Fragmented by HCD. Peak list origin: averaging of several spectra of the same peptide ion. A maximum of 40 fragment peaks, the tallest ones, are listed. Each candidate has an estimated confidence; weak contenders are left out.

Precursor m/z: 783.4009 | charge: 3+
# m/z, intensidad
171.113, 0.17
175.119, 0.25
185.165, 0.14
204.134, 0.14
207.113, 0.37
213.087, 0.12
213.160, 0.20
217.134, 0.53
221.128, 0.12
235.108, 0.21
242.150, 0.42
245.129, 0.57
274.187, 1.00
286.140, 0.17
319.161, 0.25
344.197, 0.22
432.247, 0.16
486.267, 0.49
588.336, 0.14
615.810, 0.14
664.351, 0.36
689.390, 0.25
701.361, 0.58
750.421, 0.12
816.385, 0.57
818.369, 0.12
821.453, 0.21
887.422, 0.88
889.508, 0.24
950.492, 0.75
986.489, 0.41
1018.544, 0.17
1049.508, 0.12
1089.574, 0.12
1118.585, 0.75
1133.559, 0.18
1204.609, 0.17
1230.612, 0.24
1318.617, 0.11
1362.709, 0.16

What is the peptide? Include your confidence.
AVTVIEHAEPAPFVADSQPDVR (99%)

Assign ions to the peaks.
175.12 -> y1, 274.19 -> y2, 486.27 -> y4, 701.36 -> y6, 816.39 -> y7, 887.42 -> y8, 986.49 -> y9, 1133.56 -> y10, 1230.61 -> y11, 615.81 -> y11²⁺, 171.11 -> b2, 750.42 -> b7, 821.45 -> b8, 950.49 -> b9, 1118.59 -> b11, 1362.71 -> b13, 185.17 -> int VI-CO, 213.09 -> int PD, 213.16 -> int VI, 217.13 -> int PF-CO, 245.13 -> int PF, 286.14 -> int VAD, 344.20 -> int PFV